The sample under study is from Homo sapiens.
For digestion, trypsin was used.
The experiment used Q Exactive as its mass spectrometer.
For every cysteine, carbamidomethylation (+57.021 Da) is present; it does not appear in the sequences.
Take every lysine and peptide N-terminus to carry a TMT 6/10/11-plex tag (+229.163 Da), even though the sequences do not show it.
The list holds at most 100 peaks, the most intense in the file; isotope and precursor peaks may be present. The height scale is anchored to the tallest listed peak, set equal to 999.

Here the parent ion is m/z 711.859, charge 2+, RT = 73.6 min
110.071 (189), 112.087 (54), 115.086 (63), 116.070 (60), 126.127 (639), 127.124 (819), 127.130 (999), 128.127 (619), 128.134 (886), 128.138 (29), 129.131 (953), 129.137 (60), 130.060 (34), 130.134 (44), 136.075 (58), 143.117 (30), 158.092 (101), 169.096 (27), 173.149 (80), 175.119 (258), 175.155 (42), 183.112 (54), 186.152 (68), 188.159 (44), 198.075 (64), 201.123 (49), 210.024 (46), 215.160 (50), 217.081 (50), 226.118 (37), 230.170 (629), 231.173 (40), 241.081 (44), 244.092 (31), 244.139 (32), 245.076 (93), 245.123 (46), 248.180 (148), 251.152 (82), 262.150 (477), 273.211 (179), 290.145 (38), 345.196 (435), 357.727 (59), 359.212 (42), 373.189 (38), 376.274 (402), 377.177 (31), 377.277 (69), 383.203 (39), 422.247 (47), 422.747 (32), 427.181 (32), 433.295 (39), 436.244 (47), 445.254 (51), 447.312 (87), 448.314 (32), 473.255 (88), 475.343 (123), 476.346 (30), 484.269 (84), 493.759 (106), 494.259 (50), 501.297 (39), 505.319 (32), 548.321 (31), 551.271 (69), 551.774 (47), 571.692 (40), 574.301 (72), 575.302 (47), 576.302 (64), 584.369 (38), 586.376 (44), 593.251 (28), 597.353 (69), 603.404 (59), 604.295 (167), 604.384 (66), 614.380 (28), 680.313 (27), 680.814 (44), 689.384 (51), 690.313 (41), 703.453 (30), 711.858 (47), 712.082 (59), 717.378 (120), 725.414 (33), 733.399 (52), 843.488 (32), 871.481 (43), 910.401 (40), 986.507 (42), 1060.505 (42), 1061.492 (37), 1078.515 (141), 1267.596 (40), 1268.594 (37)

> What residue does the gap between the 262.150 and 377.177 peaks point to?
gap=115.027; residue=aspartate (D); residue mass=115.027

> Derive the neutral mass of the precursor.
Neutral mass = 2 × (m/z − 1.00728) = 1421.703 Da.

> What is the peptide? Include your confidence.
N[Deamidated]QMLISEDSR
ID confidence: very high, 99%

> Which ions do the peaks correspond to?
112.09 imm. R-17
126.13 reporter ion
127.12 reporter ion
127.13 reporter ion
128.13 reporter ion
128.13 reporter ion
128.14 reporter ion
129.13 reporter ion
129.14 reporter ion
130.13 reporter ion
158.09 y1-17
175.12 y1
230.17 tag ion
231.17 tag ion isotope
244.14 y2-18
245.12 y2-17
262.15 y2
345.20 b1
373.19 int QML
377.18 y3
445.25 a2
473.26 b2
576.30 a3
593.25 y5
604.30 b3
689.38 a4
711.86 precursor(2+)
717.38 b4
1060.51 y9-18
1061.49 y9-17
1078.52 y9

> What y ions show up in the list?
y1, y2, y3, y5 and y9.

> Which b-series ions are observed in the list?
b1, b2, b3 and b4.

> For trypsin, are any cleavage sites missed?
There are none.